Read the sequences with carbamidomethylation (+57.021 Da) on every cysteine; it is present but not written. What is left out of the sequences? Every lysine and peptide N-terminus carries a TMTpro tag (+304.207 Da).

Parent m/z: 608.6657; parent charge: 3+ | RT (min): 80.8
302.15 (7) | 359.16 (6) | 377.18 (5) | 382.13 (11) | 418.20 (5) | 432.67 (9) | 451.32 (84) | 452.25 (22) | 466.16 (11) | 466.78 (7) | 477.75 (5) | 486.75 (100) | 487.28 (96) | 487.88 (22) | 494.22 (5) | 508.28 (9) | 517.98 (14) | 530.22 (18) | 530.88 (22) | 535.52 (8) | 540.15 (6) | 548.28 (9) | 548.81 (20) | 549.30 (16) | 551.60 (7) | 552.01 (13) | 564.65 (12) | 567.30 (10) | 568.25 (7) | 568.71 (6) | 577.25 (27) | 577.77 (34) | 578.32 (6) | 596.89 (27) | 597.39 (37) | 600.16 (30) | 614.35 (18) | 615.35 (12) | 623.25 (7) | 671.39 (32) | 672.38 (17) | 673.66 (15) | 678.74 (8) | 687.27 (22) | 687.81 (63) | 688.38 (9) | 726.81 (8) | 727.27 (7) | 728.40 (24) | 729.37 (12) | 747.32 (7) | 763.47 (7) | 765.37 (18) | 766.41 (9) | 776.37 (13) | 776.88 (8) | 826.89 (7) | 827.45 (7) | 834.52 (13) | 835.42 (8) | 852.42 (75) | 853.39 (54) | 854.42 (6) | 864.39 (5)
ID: FDPTSPFGGYK
Match confidence: 99%
Not ruled out: none
Molecular formula: C74[13C]14H128N14[15N]4O23 | Intensity explained: 47% | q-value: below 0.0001 | Precursor neutral mass: 1822.975 Da
Peak assignments:
mz,ion
451.32,y1
486.75,y6++
530.22,y7++
548.81,b7++
567.30,b2
577.77,b8++
596.89,b9-H2O++
614.35,y2
671.39,y3
672.38,y3 iso1
687.81,b10++
728.40,y4
729.37,y4 iso1
747.32,b4-H2O
765.37,b4
766.41,b4 iso1
852.42,b5

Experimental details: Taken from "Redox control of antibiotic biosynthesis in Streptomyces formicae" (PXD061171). The material is from Streptomyces formicae. Recorded for this sample: material: whole-cell biomass; medium: SFM agar; time: 5 days growth. Protease: trypsin. MS/MS on Orbitrap Eclipse, fragmentation by CID. Fragments were measured at unit resolution, so match them within 0.5 m/z.